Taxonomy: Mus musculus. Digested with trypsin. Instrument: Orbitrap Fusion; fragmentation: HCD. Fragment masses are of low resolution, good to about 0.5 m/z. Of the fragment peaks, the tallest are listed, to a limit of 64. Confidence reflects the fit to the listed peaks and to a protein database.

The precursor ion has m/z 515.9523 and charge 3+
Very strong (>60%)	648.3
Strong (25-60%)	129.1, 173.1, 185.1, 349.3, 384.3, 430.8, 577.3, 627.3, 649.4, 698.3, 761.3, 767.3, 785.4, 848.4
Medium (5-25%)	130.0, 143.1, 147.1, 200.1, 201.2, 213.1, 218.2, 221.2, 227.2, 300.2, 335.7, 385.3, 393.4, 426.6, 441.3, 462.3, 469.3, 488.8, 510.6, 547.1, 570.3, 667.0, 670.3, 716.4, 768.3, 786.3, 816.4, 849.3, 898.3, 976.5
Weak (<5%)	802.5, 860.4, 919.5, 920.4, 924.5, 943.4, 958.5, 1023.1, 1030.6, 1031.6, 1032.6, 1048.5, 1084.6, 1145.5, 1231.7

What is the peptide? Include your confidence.
QRAITGASLADIMAK
Posterior probability: 85%
Close rivals: RQAITGASLADIMAK (15%)

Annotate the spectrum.
ion	m/z
y6	648.3
b8	785.4
b8-H2O	767.3
b7	698.3
b6	627.3
y1-H2O	129.1
y5	577.3
y6 isotope	649.4
y7	761.3
y8	848.4
b8-H2O++	384.3
y4	462.3
y2-NH3	201.2
y2	218.2
y1	147.1
b2++	143.1
b4	469.3
b8-H2O isotope	768.3
b5	570.3
b8 isotope	786.3
b8++	393.4
y2-H2O	200.1
y10++	488.8
y8 isotope	849.3
y10	976.5
y10-H2O	958.5
y9	919.5
b11	1084.6

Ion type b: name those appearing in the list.
b2, b4, b5, b6, b7, b8 and b11.

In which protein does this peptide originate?
Large ribosomal subunit protein eL24 (Rpl24, Q8BP67), residues 79 to 93.